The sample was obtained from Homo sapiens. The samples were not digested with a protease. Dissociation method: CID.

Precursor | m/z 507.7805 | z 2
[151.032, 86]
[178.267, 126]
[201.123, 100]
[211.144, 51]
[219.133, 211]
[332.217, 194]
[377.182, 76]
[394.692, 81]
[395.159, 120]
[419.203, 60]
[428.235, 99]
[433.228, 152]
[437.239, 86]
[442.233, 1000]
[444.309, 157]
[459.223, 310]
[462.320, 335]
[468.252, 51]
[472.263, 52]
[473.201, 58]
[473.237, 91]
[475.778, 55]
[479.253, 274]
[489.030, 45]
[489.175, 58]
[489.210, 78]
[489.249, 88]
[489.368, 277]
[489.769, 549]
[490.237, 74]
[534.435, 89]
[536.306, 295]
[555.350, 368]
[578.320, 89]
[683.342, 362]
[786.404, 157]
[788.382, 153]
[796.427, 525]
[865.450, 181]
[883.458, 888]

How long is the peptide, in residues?
9 amino acid residues.

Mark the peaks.
| m/z | ion |
|---|---|
| 219.13 | y(2) +SI |
| 332.22 | y(3) +L |
| 479.25 | y(4) +M(ox) |
| 578.32 | y(5) +V |
| 211.14 | b(2) +LP |
| 437.24 | b(4) +PE |
| 536.31 | b(5) +V |
| 683.34 | b(6) +M(ox) |
| 796.43 | b(7) +L |
| 883.46 | b(8) +S |
| 201.12 | y(2)-H2O |
| 786.40 | y(7)-H2O |
| 865.45 | b(8)-H2O |
| 475.78 | p-CH4SO++ |

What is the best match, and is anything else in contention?
1. LPPEVM(ox)LSI: 0.99

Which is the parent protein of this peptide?
F-box/LRR-repeat protein 5 (FBXL5, Q9UKA1), residues 208 to 216.

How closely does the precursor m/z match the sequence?
Taking 507.7806 as the calculated m/z, the error equals -0.3 ppm.

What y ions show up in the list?
y2, y3, y4 and y5.